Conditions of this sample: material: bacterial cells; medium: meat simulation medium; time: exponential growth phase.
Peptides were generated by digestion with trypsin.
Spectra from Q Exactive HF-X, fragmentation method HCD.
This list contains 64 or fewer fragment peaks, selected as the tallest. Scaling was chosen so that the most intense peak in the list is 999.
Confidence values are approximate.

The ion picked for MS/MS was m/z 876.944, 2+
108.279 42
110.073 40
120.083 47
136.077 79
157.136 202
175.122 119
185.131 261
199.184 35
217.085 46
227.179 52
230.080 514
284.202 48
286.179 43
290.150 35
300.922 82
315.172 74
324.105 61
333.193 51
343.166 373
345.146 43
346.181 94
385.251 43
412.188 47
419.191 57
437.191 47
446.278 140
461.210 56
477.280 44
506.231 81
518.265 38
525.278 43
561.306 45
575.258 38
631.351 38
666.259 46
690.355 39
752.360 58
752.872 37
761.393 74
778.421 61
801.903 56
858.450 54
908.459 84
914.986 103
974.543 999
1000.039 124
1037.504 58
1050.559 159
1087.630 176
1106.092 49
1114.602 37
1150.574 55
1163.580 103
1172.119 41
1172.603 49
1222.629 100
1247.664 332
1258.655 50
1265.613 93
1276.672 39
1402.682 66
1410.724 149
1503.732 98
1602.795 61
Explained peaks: y1 (175.122) | y2 (290.150) | y3 (419.191) | y4 (518.265) | y5 (631.351) | y6 (778.421) | y8 (974.543) | y9 (1087.630) | y10 (1247.664) | y11 (1410.724) | b2 (230.080) | b3 (343.166) | b4 (506.231) | b5 (666.259) | y6-17 (761.393) | a3 (315.172) | int(YC[Carbamidomethyl]) (324.105) | int(LYC[Carbamidomethyl]) (437.191) | imm F (120.083) | imm Y (136.077)
Proposed sequence: DNLYC[Carbamidomethyl]IPVFLVEDR - 99%
PTMs: carbamidomethylation on C5
Formula: C79H121N19O24S
Explained intensity: 52%
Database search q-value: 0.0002
Source protein: Uncharacterized protein (RAK27_03015, A0AAW9JY48)
Position in protein: 203-216
Order taken from the database: D1-N2, P7-V8